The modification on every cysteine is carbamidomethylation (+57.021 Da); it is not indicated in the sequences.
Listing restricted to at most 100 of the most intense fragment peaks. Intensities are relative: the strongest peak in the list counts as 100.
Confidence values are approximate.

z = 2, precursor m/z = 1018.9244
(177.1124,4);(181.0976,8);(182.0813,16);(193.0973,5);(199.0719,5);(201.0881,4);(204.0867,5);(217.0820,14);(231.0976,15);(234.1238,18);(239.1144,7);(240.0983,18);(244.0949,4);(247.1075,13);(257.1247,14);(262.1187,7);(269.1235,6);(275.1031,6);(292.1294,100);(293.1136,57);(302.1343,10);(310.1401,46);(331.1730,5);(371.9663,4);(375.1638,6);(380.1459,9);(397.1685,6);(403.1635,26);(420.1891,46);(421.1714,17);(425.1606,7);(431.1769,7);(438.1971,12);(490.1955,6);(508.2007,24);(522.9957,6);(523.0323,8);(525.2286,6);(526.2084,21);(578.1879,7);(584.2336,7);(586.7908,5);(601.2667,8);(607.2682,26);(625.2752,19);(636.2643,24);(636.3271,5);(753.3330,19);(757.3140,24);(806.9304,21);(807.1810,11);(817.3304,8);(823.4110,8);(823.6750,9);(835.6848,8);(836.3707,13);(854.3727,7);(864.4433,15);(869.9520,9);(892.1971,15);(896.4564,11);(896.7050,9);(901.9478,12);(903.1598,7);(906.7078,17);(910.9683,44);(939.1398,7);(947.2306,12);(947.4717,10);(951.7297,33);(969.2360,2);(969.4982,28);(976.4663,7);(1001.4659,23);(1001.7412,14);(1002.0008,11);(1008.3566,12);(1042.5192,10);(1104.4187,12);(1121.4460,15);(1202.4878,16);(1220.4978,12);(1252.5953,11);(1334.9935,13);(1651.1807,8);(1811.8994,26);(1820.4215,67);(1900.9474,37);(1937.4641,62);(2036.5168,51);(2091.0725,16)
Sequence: TEAESNM[Oxidation]NDLVSEYQQY
Reliability: 99%
Modifications: oxidation on M7 | Calculated monoisotopic mass: 2035.8317 Da | Precursor mass error: +1.3 ppm | Intensity explained: 28% | Cleavages seen: 10 of 16 | Order not shown by the fragments: T1-E2, S5-D9, S12-E13
Identified fragments:
y1 182.0813
y2 310.1401
y3 438.1971
y4 601.2667
y6 817.3304
b2 231.0976
b3 302.1343
b4 431.1769
b9 1008.3566
b10 1121.4460
b11 1220.4978
y2-H2O 292.1294
y2-NH3 293.1136
y3-H2O 420.1891
y3-NH3 421.1714
y4-NH3 584.2336
b10-NH3 1104.4187
b11-H2O 1202.4878

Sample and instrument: Origin (species): Homo sapiens. No protease step here; the peptides were measured undigested. What were the spectra measured on? Q Exactive HF.